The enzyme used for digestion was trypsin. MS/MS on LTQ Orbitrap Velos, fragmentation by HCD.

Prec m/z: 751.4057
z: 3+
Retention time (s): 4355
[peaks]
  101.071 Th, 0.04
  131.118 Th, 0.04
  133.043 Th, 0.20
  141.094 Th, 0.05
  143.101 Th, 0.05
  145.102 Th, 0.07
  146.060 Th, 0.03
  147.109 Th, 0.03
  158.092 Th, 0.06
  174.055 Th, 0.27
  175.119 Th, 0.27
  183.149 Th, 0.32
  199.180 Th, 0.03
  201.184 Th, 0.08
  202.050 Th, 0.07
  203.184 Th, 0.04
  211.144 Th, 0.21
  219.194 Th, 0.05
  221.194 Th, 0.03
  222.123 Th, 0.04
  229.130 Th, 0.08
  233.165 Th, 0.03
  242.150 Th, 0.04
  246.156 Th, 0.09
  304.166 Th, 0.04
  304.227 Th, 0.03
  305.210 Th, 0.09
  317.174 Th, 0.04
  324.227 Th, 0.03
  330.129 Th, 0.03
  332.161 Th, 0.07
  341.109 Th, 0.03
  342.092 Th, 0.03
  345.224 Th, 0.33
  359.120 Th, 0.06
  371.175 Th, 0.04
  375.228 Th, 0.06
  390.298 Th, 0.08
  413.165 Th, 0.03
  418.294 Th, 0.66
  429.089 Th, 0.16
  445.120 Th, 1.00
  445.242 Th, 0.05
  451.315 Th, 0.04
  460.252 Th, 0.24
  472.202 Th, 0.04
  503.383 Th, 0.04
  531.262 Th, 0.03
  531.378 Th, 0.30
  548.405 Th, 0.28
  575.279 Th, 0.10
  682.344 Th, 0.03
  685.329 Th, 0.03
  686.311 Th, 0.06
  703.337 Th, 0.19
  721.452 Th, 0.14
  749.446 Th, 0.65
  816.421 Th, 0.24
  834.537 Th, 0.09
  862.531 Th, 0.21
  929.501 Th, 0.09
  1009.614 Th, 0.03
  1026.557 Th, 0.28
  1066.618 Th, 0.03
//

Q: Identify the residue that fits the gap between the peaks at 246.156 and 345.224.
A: Observed difference: 99.068. Matching residue: valine (V). Residue mass: 99.068.

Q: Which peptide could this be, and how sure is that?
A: [iTRAQ8plex]-LLW[Dioxidation]LFGC[Carbamidomethyl]PLLQDDVAR 0.90

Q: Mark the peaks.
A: 175.119 -> y1 +R; 246.156 -> y2 +A; 345.224 -> y3 +V; 460.252 -> y4 +D; 575.279 -> y5 +D; 703.337 -> y6 +Q; 816.421 -> y7 +L; 929.501 -> y8 +L; 1026.557 -> y9 +P; 418.294 -> b1 +[iTRAQ8plex]-L; 531.378 -> b2 +L; 749.446 -> b3 +W[Dioxidation]; 862.531 -> b4 +L; 1066.618 -> b6 +FG; 158.092 -> y1-NH3; 229.130 -> y2-NH3; 685.329 -> y6-H2O; 686.311 -> y6-NH3; 390.298 -> a1; 503.383 -> a2; 721.452 -> a3; 834.537 -> a4; 183.149 -> internal PL-CO; 211.144 -> internal PL; 242.150 -> internal LQ; 304.166 -> internal LW[Dioxidation]-CO; 324.227 -> internal PLL; 330.129 -> internal DDV; 332.161 -> internal LW[Dioxidation]; 359.120 -> internal QDD; 371.175 -> internal C[Carbamidomethyl]PL; 445.242 -> internal LW[Dioxidation]L; 472.202 -> internal LQDD; 682.344 -> internal PLLQDD; 101.071 -> Q immonium; 133.043 -> C(cam) immonium; 305.210 -> intact tag

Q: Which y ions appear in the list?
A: y1, y2, y3, y4, y5, y6, y7, y8 and y9.

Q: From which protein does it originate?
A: Phosphoribosylformylglycinamidine synthase (Pfas, D4AB17, Rattus norvegicus), residues 60 to 75; number of other genes with the same peptide: 1.

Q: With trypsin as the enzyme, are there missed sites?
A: None.

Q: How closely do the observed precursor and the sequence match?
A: The deviation from the calculated m/z of 751.4065 is -1.1 ppm.